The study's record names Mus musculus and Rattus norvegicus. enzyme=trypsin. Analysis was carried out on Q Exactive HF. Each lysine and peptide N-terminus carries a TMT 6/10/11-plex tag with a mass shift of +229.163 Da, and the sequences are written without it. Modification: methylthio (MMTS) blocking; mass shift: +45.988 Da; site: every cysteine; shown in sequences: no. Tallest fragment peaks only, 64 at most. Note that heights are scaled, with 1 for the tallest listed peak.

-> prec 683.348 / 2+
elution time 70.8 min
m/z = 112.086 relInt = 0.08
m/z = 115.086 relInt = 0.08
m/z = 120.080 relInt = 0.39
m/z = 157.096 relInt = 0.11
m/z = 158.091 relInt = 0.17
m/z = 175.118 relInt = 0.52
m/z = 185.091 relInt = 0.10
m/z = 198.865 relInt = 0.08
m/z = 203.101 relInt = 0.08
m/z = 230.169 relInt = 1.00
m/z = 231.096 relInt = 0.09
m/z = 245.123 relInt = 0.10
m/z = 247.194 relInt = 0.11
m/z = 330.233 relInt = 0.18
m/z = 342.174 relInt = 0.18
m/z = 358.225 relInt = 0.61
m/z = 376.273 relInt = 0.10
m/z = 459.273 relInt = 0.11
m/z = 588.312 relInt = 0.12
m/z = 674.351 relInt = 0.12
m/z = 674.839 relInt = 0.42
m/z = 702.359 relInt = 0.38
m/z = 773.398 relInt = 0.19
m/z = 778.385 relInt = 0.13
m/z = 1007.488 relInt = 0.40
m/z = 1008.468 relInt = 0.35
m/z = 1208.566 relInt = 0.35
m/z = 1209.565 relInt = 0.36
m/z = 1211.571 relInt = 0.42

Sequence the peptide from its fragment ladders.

With m/z 683.348 and charge 2+, the precursor has a neutral mass of 1364.681 Da.

Beginning at water plus a proton (19.018), read the y ions from the C-terminus:
y1 175.118: +156.100 = R
y ion 778.385: +603.267 = a gap, not read here
y ion 1008.468: +230.083 = perhaps E + T (order unknown)
MH+ exceeds the last y ion by 357.22, corresponding to Q with the terminal +229.16

Starting from a proton (1.007), the b series reads from the N-terminus:
b1 358.225: +357.218 = Q with the terminal +229.16
b2 459.273: +101.048 = T
b3 588.312: +129.039 = E
b4 702.359: +114.047 = N
b5 773.398: +71.039 = A
b7 1007.488: +234.090 = perhaps A + Y, or F + S (order unknown)
From the final b ion to the full peptide (MH+, water subtracted): 340.19 = a gap, not read here

From b 1007.488, y 175.118 and the neutral mass: 184.09 = perhaps P + S (order unknown)

What the steps support is QTENA[gap 234.090][gap 184.09]R; they leave the rest open.

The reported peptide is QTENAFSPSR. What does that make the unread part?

FS accounts for the 234.090 gap (calc. 234.100).
PS accounts for the 184.09 gap (calc. 184.085).
The peptide's calculated mass is 1364.689 Da.

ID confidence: high, 99%
Identified fragments: 112.09 -> imm R-NH3, 120.08 -> imm F, 157.10 -> internal-SP-CO, 158.09 -> y1-NH3+, 175.12 -> y1+, 185.09 -> internal-SP, 203.10 -> internal-TE-CO, 230.17 -> whole tag, 231.10 -> internal-TE, 245.12 -> y2-NH3+, 330.23 -> a1+, 342.17 -> y3-NH3+, 358.23 -> b1+, 459.27 -> b2+, 588.31 -> b3+, 674.35 -> precursor-H2O++, 674.84 -> precursor-NH3++, 702.36 -> b4+, 773.40 -> b5+, 778.39 -> y7+, 1007.49 -> b7+, 1008.47 -> y9+